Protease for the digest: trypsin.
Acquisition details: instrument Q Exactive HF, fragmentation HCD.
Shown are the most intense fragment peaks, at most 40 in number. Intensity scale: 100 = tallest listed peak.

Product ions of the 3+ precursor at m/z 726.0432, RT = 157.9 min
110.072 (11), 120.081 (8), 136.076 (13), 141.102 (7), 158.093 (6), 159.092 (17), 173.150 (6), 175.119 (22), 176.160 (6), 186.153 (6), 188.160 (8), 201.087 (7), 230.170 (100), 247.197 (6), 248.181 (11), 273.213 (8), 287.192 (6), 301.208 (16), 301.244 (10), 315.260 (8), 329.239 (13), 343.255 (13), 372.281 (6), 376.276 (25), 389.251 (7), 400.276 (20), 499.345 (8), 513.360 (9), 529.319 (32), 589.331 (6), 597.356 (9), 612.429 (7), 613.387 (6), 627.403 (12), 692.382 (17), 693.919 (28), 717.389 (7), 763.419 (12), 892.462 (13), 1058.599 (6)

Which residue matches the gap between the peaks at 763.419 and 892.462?
The gap is 129.043, which matches glutamate (E), residue mass 129.043.

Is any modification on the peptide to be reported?
Yes, it has a TMT 6/10/11-plex tag on the N-terminus.

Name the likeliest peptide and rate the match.
* [TMT6plex]-LADYAEINGPADQAELTR, probability 99%

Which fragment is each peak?
immonium Y (136.08), y1-NH3 (158.09), y1 (175.12), cleaved tag (230.17), a1 (315.26), b1 (343.26), y3 (389.25), b3 (529.32), y5 (589.33), b4 (692.38), y6 (717.39), b5 (763.42), b6 (892.46)

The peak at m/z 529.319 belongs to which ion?
At m/z 529.319: b3, corresponding to the first 3 residues (LAD), charge 1+.